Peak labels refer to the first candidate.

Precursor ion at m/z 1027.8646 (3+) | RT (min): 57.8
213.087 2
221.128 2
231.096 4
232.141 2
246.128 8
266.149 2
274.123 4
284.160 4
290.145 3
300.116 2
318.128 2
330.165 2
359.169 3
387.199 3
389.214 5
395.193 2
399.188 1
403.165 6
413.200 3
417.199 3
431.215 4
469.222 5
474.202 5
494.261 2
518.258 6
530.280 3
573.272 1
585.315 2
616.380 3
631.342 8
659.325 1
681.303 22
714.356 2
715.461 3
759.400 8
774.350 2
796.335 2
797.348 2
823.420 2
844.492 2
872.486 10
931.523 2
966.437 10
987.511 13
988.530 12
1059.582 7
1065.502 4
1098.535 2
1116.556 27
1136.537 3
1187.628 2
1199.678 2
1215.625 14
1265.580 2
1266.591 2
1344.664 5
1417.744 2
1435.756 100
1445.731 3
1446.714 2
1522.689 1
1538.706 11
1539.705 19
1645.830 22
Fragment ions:
- y(2), 232.141
- y(6), 616.380
- y(8), 844.492
- y(9), 931.523
- y(11), 1059.582
- y(12), 1187.628
- y(14), 1435.756
- b(10), 1116.556
- y(12)-18^2, 585.315
- y(14)-18, 1417.744
- b(10)-18, 1098.535
- b(27)-17^2, 1445.731
Interpretation: DGQDVLLFIDNIFRFTQAGSEVSALLGR
ID confidence: 0.80
Next best: something unlisted (0.20)

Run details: Sample species: Drosophila melanogaster. Recorded for this sample: material: flight muscle. Digestion of the proteins employed trypsin. MS/MS on Q Exactive HF, fragmentation by HCD.